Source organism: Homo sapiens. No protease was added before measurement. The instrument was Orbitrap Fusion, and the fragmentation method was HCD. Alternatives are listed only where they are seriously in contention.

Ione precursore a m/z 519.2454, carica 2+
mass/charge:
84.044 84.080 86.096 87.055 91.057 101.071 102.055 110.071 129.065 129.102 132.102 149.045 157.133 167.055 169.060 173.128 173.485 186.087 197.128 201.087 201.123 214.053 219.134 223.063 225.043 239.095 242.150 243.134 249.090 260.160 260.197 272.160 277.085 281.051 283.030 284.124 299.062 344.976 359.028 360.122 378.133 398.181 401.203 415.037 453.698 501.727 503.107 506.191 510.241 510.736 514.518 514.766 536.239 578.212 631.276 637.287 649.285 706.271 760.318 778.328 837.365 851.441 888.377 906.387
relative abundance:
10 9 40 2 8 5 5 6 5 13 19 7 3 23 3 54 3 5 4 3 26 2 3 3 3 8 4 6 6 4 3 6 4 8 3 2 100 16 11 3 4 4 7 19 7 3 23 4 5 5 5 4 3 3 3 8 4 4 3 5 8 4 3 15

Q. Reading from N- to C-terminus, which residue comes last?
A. L/I (leucine or isoleucine).

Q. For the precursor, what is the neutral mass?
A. Result 1036.476 Da; calc: (m/z − 1.00728) × 2.

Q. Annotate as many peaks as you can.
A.
y1 132.102
y2 260.160
y4 536.239
y5 637.287
y7 837.365
b2 201.123
b3 272.160
b4 401.203
b6 649.285
b7 778.328
b8 906.387
y2-H2O 242.150
y2-NH3 243.134
b6-H2O 631.276
b7-H2O 760.318
b8-H2O 888.377
a2 173.128
precursor-H2O(2+) 510.241
precursor-NH3(2+) 510.736
internal-ETM[Oxidation]-H2O 360.122
internal-ETM[Oxidation] 378.133
internal-TM[Oxidation]EQ 506.191
immonium E-H2O 84.044
immonium L/I 86.096
immonium Q 101.071
immonium E 102.055

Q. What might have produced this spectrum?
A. SLAETM[Oxidation]EQI
P(correct): 0.99

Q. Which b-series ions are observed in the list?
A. b2, b3, b4, b6, b7 and b8.

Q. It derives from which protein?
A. Centrosomal protein of 19 kDa (CEP19, Q96LK0), residues 85 to 93.

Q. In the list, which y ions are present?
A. y1, y2, y4, y5 and y7.